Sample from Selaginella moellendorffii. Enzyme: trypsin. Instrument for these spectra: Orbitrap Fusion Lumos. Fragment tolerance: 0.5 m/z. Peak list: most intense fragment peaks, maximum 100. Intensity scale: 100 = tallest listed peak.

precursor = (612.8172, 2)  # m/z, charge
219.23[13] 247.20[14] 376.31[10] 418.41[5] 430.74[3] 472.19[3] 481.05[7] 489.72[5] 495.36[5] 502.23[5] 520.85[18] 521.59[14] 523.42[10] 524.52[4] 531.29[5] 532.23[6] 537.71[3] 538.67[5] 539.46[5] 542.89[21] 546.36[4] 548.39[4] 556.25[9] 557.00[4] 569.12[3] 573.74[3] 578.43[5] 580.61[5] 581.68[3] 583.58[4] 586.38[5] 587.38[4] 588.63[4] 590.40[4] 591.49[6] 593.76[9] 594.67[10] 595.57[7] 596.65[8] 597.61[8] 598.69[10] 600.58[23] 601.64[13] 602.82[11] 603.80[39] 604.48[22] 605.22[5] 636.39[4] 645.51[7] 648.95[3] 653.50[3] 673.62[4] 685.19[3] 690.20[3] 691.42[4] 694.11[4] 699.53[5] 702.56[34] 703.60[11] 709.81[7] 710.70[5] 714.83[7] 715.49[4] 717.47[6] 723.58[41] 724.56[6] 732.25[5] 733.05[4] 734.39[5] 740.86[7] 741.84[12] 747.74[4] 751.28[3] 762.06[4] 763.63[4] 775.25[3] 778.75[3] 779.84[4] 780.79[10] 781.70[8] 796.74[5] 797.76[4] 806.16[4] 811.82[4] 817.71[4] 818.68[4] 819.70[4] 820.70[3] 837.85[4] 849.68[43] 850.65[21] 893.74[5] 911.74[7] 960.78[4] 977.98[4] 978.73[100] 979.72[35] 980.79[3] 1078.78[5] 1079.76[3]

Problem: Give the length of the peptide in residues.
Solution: 11 residues in total.

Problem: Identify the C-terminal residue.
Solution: Lysine (K)

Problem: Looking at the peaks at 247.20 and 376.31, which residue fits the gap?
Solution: The peaks are 129.11 apart, matching glutamate (E) with residue mass 129.04.

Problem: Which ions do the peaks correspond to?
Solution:
m/z 418.41: y4
m/z 645.51: y6
m/z 702.56: y7
m/z 849.68: y8
m/z 978.73: y9
m/z 247.20: b2
m/z 376.31: b3
m/z 523.42: b4
m/z 1078.78: b10
m/z 219.23: a2
m/z 603.80: precursor-H2O^2
m/z 524.52: b4+i
m/z 703.60: y7+i
m/z 850.65: y8+i
m/z 979.72: y9+i
m/z 1079.76: b10+i

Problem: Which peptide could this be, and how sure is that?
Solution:
#1 FVEFGNLEAAK - 99%

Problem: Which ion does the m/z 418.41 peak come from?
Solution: m/z 418.41 is identified as y4, representing the last 4 residues (EAAK), charge 1+.

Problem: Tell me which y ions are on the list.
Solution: y4, y6, y7, y8 and y9.

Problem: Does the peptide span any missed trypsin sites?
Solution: No site was missed.

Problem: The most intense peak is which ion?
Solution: The peak at m/z 978.73 is the ion y9, which here means the last 9 residues (EFGNLEAAK), charge 1+.